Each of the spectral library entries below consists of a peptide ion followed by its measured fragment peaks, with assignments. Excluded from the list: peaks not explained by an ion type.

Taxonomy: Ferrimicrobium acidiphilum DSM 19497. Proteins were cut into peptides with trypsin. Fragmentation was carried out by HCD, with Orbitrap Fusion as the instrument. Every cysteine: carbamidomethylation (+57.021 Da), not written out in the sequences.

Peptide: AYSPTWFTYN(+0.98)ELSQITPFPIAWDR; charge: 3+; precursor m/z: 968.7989
175.12 4 y1
183.15 4 internal PI-CO
211.14 3 internal PI
216.10 5 internal SQ
217.13 6 internal PF-CO
223.11 4 internal YS-CO
245.13 4 internal PF
251.10 4 internal YS
290.15 5 y2
322.14 3 b3
379.20 10 y6²⁺
430.23 3 internal SQIT
476.23 5 y3
501.27 7 y8²⁺
547.26 9 y4
551.79 8 y9²⁺
688.31 7 b6-H2O
706.32 10 b6
757.40 49 y6
835.38 4 b7-H2O
853.39 10 b7
904.47 5 y7
954.44 4 b8
1001.52 100 y8
1099.49 5 b9-H2O
1102.57 44 y9
1215.65 12 y10
1343.71 3 y11
1361.57 5 b11
1430.75 5 y12
1689.75 5 b14
ID confidence: 0.95